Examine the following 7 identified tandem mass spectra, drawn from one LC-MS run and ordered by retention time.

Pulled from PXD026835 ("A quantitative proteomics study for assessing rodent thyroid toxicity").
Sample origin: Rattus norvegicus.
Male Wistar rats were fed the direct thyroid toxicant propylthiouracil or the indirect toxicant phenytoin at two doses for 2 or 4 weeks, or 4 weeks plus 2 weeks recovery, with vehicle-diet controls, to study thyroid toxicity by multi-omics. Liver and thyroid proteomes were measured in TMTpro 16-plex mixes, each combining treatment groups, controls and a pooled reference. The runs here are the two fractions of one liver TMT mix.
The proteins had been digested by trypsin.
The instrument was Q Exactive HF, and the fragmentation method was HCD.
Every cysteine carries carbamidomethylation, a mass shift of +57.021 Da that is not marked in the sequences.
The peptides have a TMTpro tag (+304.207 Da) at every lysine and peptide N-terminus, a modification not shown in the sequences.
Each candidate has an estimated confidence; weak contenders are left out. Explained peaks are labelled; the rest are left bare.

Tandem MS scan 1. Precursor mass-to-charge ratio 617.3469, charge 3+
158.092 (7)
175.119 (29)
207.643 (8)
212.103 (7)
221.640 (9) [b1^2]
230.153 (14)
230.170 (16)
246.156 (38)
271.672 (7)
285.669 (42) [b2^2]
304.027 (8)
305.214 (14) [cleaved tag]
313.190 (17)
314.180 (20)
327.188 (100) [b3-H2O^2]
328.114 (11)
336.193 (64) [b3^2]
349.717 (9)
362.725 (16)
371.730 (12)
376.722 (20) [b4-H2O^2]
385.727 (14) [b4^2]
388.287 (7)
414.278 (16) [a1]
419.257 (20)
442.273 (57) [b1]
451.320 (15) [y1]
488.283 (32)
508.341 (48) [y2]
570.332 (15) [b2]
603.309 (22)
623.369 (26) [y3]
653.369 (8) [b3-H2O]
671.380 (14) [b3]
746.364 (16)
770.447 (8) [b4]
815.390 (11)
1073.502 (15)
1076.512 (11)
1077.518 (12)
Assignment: HQTVLENTN[+0.9840]GK (very high, 99%)
Mods: deamidation on N9; Measured neutral mass: 1849.019 Da

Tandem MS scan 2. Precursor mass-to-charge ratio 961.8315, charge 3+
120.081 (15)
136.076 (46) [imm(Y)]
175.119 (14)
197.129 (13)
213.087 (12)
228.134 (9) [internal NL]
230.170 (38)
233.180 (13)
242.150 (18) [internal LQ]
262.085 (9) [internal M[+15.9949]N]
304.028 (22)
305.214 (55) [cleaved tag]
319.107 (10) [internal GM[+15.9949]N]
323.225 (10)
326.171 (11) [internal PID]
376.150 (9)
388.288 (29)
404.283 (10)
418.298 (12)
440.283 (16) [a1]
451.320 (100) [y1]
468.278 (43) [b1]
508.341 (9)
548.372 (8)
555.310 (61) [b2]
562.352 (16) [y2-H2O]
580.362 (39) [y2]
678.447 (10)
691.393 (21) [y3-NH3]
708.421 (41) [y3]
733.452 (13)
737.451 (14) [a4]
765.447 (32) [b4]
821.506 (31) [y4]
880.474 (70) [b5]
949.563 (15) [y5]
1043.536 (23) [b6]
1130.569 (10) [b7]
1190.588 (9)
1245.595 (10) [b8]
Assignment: YSPIDYSDGSGM[+15.9949]NLLQIQEK at M+1 (very high, 98%)
Mods: oxidation on M12; Measured neutral mass: 2882.473 Da (M+1 peak)

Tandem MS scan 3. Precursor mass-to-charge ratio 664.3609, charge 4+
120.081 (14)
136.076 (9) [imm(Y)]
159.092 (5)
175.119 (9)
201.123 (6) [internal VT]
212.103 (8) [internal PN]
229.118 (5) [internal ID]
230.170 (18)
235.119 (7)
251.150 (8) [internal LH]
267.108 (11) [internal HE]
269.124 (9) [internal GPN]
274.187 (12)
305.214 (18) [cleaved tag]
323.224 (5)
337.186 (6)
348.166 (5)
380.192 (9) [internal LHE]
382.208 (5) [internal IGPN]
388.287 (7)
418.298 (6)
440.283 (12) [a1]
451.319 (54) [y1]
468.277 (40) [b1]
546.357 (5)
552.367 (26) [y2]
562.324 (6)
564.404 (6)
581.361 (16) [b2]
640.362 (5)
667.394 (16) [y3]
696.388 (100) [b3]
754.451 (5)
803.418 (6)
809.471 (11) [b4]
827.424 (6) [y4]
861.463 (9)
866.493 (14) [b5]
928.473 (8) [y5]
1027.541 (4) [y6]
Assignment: YIDIGPNGLLHEVTCDTK at M+1 (very high, 98%)
Mods: only the fixed ones; Measured neutral mass: 2653.414 Da (M+1 peak)

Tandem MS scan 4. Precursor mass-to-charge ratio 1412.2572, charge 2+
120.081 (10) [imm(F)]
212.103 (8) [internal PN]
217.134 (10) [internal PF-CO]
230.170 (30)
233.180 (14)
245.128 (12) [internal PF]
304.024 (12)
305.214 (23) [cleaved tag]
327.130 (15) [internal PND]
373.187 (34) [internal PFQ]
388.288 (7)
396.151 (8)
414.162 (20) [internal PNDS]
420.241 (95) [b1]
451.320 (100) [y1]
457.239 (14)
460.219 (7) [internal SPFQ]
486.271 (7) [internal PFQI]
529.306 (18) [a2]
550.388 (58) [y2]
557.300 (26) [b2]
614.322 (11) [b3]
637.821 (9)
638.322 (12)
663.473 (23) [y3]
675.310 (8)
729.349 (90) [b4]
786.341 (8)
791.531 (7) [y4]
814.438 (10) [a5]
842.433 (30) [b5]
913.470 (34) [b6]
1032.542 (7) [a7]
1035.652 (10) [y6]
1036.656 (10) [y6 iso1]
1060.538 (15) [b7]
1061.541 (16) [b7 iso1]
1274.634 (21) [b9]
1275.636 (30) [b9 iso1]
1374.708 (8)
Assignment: DHGDLAFVDVPNDSPFQIVK at M+2 (very high, 99%)
Mods: only the fixed ones; Measured neutral mass: 2822.500 Da (M+2 peak)

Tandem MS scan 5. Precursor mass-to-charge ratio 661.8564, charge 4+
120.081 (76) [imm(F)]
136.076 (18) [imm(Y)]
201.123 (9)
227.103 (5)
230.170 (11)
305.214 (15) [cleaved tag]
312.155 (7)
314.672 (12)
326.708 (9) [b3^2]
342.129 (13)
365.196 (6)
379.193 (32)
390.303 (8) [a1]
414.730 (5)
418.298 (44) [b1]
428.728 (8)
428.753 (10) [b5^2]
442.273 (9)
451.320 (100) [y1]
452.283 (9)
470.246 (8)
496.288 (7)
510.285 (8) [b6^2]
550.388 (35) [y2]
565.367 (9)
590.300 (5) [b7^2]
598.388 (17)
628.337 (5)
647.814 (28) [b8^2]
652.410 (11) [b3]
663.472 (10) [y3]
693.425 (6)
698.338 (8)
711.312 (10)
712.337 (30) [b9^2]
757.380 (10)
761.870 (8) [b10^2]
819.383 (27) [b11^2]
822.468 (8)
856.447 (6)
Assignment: IPHFGYCDEVDLTELVK at M+1 (very high, 99%)
Mods: only the fixed ones; Measured neutral mass: 2643.396 Da (M+1 peak)

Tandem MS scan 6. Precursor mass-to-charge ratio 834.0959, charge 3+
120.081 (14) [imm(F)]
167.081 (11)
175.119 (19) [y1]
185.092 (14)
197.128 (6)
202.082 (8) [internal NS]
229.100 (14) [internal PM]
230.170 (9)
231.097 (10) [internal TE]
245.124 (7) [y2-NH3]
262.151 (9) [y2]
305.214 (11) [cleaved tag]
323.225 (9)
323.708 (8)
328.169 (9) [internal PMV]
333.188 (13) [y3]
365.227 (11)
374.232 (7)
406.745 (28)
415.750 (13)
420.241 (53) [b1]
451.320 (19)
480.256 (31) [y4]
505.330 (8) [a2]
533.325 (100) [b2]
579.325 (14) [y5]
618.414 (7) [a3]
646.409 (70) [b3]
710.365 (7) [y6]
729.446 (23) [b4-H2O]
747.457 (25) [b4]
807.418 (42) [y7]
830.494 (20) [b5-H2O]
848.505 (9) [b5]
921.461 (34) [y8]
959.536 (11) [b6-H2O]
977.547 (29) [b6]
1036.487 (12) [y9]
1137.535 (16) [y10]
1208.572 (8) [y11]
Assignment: DIITTELNSATDNPMVFASR at M+1 (very high, 98%)
Mods: only the fixed ones; Measured neutral mass: 2499.266 Da (M+1 peak)

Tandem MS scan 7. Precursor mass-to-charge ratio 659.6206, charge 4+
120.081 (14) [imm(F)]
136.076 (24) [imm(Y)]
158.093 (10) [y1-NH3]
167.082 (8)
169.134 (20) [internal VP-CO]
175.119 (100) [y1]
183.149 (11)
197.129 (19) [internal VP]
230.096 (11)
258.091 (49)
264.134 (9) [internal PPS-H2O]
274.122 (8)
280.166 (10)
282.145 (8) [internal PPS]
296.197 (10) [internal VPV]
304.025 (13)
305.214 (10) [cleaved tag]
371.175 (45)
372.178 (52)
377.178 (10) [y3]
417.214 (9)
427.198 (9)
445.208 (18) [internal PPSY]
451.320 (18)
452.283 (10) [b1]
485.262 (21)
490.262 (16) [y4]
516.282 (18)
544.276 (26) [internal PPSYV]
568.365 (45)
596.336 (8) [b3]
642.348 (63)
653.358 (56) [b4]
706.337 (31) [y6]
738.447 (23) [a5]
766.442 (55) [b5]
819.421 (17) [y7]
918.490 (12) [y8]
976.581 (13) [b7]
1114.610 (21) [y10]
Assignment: FSGGLPLPPSYVPVVLSELSDR at M+2 (very high, 99%)
Mods: only the fixed ones; Measured neutral mass: 2634.453 Da (M+2 peak)